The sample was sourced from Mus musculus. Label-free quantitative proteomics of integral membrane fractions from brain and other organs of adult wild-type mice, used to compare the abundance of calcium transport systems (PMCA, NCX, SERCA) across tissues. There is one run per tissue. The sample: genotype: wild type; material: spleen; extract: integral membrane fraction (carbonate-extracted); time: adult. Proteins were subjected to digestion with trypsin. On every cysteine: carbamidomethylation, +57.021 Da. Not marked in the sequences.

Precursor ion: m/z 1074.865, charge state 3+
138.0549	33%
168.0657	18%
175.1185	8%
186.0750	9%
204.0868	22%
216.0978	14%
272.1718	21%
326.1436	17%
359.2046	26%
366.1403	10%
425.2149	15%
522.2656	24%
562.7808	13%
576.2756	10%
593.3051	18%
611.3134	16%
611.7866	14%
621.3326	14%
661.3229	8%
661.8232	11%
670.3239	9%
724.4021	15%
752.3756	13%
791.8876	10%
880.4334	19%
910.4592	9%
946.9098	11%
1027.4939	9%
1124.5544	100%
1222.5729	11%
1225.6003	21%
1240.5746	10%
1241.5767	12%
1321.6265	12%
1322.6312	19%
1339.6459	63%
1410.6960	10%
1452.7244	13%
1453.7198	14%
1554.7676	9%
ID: TSHVSVLGEDGSAVAATSTINTPFGAMVYSPR
Reliability: 99%
Molecular formula: C139H220N38O48S
Backbone bonds with an ion: 20 of 31
Protein's organism: Mus musculus
Specificity: one end was not made by the enzyme
Peak annotations: 175.1185 y1, 216.0978 int NT, 272.1718 y2, 326.1436 b3, 359.2046 y3, 425.2149 b4, 522.2656 y4, 562.7808 y10²⁺, 576.2756 b12-H2O²⁺, 593.3051 b6-H2O, 611.3134 b6, 611.7866 b13-H2O²⁺, 621.3326 y5, 661.3229 b14-H2O²⁺, 661.8232 b14-H2O²⁺ iso1, 670.3239 b14²⁺, 724.4021 b7, 752.3756 y6, 791.8876 b17²⁺, 880.4334 y8, 910.4592 b9, 1027.4939 y9, 1124.5544 y10, 1222.5729 b13-H2O, 1225.6003 y11, 1240.5746 b13, 1241.5767 y25-NH3²⁺, 1321.6265 b14-H2O, 1322.6312 y12-NH3, 1339.6459 b14, 1410.6960 b15, 1452.7244 y13, 1453.7198 y13 iso1